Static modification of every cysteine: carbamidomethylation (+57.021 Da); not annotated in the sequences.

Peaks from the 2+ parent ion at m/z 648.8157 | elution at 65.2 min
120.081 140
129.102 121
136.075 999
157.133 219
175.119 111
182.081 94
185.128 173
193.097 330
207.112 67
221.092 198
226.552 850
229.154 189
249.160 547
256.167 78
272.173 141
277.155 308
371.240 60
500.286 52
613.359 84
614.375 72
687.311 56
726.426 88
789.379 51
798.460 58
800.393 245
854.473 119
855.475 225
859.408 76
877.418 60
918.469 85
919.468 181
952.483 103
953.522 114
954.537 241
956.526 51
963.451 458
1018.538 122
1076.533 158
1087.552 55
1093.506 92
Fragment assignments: 136.075 (Imm-Y), 963.451 (y7), 193.097 (a2), 800.393 (y6), 221.092 (b2), 1076.533 (y8), 952.483 (b8), 182.081 (y1), 687.311 (y5)
Peptide: GYIYIRGEYY - very high
Modifications: none
Elemental formula: C63H85N13O17
Calculated monoisotopic mass: 1295.6186 Da
Precursor error: -1.4 ppm
Matched intensity: 35%
Backbone bonds with an ion: 6 of 9
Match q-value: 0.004
Protein's organism: Fervidobacterium changbaicum
Observed mass: 1295.617 Da
Stretches of unproven order: G1-Y2, R6-E8

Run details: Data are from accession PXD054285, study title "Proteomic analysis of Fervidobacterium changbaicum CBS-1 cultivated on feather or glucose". Organism of origin: Fervidobacterium changbaicum. The sample: strain: CBS-1; genome: CP026721. The sample was digested using trypsin. Tandem mass spectra were obtained on Orbitrap Exploris 480.